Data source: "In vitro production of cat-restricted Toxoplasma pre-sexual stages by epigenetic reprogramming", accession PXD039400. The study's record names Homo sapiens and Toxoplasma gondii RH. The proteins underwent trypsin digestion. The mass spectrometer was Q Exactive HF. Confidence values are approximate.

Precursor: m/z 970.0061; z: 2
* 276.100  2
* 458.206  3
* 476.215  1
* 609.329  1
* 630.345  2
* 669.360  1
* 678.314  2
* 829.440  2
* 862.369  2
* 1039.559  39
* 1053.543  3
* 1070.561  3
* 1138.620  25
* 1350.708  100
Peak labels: y5 609.329 | y9 1039.559 | y10 1138.620 | y12 1350.708 | b2 276.100 | b4 476.215 | b4-H2O 458.206
Candidates: {"GW(+31.99)LSLPDVPVFSTSVFR": "toss-up"}